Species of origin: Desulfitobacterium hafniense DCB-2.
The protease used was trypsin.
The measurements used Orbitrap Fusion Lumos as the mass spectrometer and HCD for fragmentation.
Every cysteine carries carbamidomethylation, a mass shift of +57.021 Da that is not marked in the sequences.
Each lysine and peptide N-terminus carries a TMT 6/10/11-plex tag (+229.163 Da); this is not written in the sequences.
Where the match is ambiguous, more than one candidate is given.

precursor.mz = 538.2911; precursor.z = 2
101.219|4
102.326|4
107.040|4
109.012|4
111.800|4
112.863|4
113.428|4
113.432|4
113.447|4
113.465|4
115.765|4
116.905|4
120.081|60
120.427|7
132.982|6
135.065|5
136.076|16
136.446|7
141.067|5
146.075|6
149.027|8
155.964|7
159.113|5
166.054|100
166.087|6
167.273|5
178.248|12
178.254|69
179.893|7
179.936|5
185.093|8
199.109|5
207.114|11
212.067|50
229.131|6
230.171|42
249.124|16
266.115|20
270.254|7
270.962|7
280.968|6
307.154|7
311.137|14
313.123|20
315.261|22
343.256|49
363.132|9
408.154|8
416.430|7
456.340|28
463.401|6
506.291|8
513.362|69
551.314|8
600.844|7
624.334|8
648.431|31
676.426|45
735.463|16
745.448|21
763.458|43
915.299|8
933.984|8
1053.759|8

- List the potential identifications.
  {"ILGYSFM(ox)": "99%"}

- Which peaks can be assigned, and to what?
  F immonium at 120.081 | Y immonium at 136.076 | y1 at 166.054 | tag ion at 230.171 | y2-CH4SO at 249.124 | y2 at 313.123 | a1 at 315.261 | b1 at 343.256 | b2 at 456.340 | precursor-CH4SO^2+ at 506.291 | b3 at 513.362 | a4 at 648.431 | b4 at 676.426 | a5 at 735.463 | b5-H2O at 745.448 | b5 at 763.458